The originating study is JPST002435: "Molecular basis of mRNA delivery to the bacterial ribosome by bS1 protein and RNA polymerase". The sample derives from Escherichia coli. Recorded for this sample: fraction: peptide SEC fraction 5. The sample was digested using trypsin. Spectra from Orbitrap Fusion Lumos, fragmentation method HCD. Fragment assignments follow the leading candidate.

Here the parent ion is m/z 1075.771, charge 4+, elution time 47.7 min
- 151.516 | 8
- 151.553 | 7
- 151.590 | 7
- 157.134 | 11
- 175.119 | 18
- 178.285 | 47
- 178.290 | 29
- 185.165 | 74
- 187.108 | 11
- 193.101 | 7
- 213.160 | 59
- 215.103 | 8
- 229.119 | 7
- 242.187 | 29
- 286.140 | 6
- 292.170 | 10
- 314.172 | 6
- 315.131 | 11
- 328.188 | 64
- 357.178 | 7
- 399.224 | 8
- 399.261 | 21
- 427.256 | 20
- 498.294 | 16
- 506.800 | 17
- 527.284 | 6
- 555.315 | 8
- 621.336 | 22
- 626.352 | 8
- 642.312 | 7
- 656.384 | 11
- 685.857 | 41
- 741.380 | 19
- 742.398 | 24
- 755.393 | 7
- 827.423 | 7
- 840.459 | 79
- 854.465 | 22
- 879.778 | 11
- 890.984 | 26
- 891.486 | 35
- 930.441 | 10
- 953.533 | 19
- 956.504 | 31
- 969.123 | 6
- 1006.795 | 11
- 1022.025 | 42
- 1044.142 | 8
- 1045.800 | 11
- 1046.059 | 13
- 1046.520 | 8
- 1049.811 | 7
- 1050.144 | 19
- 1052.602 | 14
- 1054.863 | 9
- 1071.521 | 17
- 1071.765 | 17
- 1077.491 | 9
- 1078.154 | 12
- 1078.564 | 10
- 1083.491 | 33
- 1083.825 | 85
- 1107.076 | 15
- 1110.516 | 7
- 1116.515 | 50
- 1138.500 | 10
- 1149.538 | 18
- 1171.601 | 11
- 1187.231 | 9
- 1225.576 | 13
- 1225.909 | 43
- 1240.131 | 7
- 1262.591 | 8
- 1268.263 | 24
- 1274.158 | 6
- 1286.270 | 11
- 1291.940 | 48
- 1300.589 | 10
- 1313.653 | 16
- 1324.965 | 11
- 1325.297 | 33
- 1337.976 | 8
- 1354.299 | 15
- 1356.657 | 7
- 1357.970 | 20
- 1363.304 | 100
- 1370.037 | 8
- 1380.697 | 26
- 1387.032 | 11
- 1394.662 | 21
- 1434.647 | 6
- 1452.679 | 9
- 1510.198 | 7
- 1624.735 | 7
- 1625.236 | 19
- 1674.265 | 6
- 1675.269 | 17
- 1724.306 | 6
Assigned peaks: 175.12 is y1 | 185.17 is a2 | 187.11 is internal VD-28 | 213.16 is b2 | 215.10 is internal VD | 229.12 is internal DL | 286.14 is internal DVA | 314.17 is internal VDV | 315.13 is internal AQD | 328.19 is b3 | 357.18 is internal QDL | 399.22 is internal VIEG | 399.26 is a4 | 427.26 is b4 | 498.29 is b5 | 506.80 is y8^2 | 621.34 is y11^2 | 626.35 is b6 | 656.38 is y5 | 685.86 is y12^2 | 741.38 is b7 | 742.40 is y13^2 | 840.46 is y15^2 | 854.47 is b8 | 879.78 is y24^3 | 890.98 is y16^2 | 891.49 is y16^2 isotope | 953.53 is b9 | 956.50 is y17^2 | 1006.80 is y27^3 | 1022.03 is y18^2 | 1049.81 is y28^3 | 1050.14 is y28^3 isotope | 1052.60 is b10 | 1071.52 is prec-17^4 | 1071.77 is prec-17^4 isotope | 1078.56 is y19^2 | 1083.49 is y29^3 | 1083.83 is y29^3 isotope | 1107.08 is y20^2 | 1116.52 is y30^3 | 1149.54 is y31^3 | 1171.60 is y21^2 | 1187.23 is y32^3 | 1225.58 is y33^3 | 1225.91 is y33^3 isotope | 1240.13 is y22^2 | 1268.26 is y34^3 | 1291.94 is y35^3 | 1324.97 is y36^3 | 1325.30 is y36^3 isotope | 1363.30 is y37^3 | 1380.70 is b13-17 | 1394.66 is y25^2 | 1624.74 is y29^2 | 1625.24 is y29^2 isotope | 1674.27 is y30^2
Best candidate: LVDVAQDLVVTEDDC(+47.98)GTHEGIMMTPVIEGGDVKEPLRDR
How sure: 85%
Competing matches: other - 15%
Molecular formula: C179H295N49O67S3; Backbone bonds with an ion: 27 of 38; Taxon: Escherichia coli; Measured neutral mass: 4299.055 Da; Order not fixed by the main ion series: L1-V2, G16-T17, P25-V26, G29-D31, V32-E34, P35-D38